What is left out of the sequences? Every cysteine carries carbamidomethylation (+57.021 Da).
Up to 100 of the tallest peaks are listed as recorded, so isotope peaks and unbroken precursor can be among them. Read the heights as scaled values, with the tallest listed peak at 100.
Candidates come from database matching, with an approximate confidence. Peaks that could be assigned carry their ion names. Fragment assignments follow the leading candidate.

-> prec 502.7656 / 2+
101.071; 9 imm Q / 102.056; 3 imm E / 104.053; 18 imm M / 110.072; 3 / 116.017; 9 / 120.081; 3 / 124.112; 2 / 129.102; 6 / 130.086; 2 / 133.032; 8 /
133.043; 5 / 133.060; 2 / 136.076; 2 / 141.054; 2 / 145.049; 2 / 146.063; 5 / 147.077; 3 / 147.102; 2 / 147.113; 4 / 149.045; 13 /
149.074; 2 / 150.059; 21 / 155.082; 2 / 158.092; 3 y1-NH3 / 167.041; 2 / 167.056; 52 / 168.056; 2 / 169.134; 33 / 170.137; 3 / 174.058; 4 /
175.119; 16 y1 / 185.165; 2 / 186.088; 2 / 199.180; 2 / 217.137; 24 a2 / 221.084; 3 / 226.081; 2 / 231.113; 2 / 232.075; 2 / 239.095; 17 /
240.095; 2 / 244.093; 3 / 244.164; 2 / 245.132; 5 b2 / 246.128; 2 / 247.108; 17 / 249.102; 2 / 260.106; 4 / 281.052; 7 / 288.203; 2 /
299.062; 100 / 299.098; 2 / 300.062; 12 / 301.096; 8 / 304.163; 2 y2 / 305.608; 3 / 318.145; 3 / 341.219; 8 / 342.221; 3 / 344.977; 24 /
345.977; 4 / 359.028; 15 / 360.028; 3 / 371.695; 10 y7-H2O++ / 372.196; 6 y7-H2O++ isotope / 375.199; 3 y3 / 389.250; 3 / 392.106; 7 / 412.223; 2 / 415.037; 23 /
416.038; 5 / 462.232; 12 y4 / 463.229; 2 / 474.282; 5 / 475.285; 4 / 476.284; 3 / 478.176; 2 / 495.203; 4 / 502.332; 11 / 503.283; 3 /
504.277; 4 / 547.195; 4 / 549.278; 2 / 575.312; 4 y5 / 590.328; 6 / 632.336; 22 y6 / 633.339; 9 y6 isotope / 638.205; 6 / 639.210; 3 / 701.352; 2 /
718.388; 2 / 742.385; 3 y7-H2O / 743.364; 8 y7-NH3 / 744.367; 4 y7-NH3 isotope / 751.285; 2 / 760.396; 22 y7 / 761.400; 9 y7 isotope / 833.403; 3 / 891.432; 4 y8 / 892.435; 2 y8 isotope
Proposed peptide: LMQGLSAER
ID confidence: 99%
Mods: none
Calculated mass: 1003.5121 Da
Error: +4.6 ppm
Explained intensity: 26%
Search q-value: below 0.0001
Protein: PhoD-like phosphatase domain-containing protein (CHLRE_01g045150v5, A0A2K3E7N7)
Protein's organism: Chlamydomonas reinhardtii

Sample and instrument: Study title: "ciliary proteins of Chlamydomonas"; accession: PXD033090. Taxonomy: Chlamydomonas reinhardtii. Sample conditions: strain: 21gr (CC-1690, mt+); genotype: wild type; material: cilia. The protease used was trypsin. Run on Q Exactive HF, fragmented with HCD.